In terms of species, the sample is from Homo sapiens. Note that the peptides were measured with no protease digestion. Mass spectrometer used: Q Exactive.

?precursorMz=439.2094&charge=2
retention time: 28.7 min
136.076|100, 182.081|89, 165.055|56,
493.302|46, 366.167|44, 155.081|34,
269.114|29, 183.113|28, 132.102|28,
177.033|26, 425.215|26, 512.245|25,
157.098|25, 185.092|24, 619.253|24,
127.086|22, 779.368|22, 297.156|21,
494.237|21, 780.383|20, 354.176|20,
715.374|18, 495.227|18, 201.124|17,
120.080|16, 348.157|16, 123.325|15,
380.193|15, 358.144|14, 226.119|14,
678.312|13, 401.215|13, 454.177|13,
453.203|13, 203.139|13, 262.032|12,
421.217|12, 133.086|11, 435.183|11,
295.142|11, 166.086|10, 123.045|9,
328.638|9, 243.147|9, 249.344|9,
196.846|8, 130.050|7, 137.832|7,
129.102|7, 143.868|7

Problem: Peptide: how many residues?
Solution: 9 amino acid residues.

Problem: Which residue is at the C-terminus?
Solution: Residue: tyrosine (Y).

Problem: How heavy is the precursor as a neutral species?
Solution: It is 876.404 Da, since (m/z − 1.00728) × 2 gives that value.

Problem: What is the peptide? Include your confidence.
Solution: GPAQASPSY
Probability correct: 0.99

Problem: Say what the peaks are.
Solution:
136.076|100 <Y immonium>, 182.081|89 <y1>, 165.055|56 <?>,
493.302|46 <?>, 366.167|44 <y3>, 155.081|34 <b2>,
269.114|29 <y2>, 183.113|28 <?>, 132.102|28 <?>,
177.033|26 <?>, 425.215|26 <b5>, 512.245|25 <b6>,
157.098|25 <int(SP-28)>, 185.092|24 <int(SP)>, 619.253|24 <?>,
127.086|22 <a2>, 779.368|22 <?>, 297.156|21 <int(PAQ)>,
494.237|21 <b6-18>, 780.383|20 <?>, 354.176|20 <b4>,
715.374|18 <?>, 495.227|18 <?>, 201.124|17 <?>,
120.080|16 <?>, 348.157|16 <y3-18>, 123.325|15 <?>,
380.193|15 <?>, 358.144|14 <?>, 226.119|14 <b3>,
678.312|13 <?>, 401.215|13 <?>, 454.177|13 <?>,
453.203|13 <y4>, 203.139|13 <?>, 262.032|12 <?>,
421.217|12 <?>, 133.086|11 <?>, 435.183|11 <y4-18>,
295.142|11 <?>, 166.086|10 <?>, 123.045|9 <?>,
328.638|9 <?>, 243.147|9 <?>, 249.344|9 <?>,
196.846|8 <?>, 130.050|7 <?>, 137.832|7 <?>,
129.102|7 <?>, 143.868|7 <?>

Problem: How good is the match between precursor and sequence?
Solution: We calculate m/z 439.2061, so the error is +7.4 ppm.

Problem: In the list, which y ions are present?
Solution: y1, y2, y3 and y4.

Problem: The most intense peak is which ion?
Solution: The peak at m/z 136.076 comes from Y immonium, that is, the immonium ion of tyrosine.

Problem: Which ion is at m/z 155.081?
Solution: That peak, m/z 155.081, is b2: the first 2 residues (GP), charge 1+.